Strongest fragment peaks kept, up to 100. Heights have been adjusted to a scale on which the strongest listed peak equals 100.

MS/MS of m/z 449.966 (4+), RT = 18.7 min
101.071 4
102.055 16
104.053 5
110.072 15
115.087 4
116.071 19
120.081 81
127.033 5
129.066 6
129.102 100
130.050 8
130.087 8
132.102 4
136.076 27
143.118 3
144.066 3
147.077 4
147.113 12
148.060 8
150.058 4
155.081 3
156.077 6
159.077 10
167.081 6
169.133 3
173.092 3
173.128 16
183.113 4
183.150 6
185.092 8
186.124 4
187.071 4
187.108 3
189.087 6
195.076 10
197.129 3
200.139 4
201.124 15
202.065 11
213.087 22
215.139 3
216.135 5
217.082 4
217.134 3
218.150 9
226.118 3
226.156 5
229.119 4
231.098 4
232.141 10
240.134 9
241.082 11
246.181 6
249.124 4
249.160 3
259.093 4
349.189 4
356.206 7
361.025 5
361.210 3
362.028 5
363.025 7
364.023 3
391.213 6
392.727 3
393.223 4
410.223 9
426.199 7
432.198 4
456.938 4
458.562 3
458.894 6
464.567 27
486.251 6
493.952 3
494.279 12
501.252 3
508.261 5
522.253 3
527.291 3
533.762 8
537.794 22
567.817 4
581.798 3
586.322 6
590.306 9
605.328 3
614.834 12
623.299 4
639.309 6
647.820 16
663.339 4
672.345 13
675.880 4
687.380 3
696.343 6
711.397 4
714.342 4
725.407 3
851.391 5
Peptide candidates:
  EEFPDLSKHNNHMAK [very strong]
Modified residues: none | Elemental formula: C77H117N23O25S | Calculated mass: 1795.8312 Da | Matched intensity: 45% | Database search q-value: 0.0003
What each peak is: y1 = 147.113; y2 = 218.150; y3 = 349.189; y4 = 486.251; y6 = 714.342; y7 = 851.391; y7++ = 426.199; y9++ = 533.762; y10++ = 590.306; y11++ = 647.820; y12++ = 696.343; y12+++ = 464.567; b2 = 259.093; y1-H2O = 129.102; y1-NH3 = 130.087; y2-H2O = 200.139; y2-NH3 = 201.124; y10-NH3++ = 581.798; y11-NH3++ = 639.309; b2-H2O = 241.082; a1 = 102.055; a2 = 231.098; M immonium = 104.053; H immonium = 110.072; F immonium = 120.081

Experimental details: The specimen is from Siniperca chuatsi. Recorded for this sample: material: fermented fish (Chouguiyu); treatment: spontaneous fermentation; time: 8 days fermentation; extract: peptide extract (0.01 M HCl, ethanol deproteinised). The analysis was done without digesting the sample with a protease. The fragmentation method was HCD, and the measurements were made on Q Exactive HF.